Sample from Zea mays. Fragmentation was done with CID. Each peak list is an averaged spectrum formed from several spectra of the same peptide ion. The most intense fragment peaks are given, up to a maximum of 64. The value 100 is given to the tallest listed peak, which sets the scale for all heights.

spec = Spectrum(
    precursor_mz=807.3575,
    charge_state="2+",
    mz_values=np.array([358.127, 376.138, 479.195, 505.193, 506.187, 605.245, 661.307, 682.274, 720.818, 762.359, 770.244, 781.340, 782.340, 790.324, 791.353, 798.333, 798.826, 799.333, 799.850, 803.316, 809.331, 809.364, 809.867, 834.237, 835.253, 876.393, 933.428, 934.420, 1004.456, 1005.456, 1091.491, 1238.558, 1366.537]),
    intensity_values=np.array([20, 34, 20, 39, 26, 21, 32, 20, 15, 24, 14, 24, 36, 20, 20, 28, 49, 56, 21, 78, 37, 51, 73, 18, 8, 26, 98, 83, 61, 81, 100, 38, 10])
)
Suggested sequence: SSNSFSAGNTYYSTK [0.99]
Order not shown by the fragments: S1-S4, Y11-S13, T14-K15
Identified fragments:
y10 1091.491
y8 933.428
y8 13C 934.420
y9 1004.456
p-NH3++ 13C 799.333
p-NH3++ 798.826
b5-H2O 505.193
y11 1238.558
b4 376.138
y5 661.307
p-H2O++ 798.333
y7 876.393
b5-NH3 506.187
y6 762.359
b4-H2O 358.127
b13 1366.537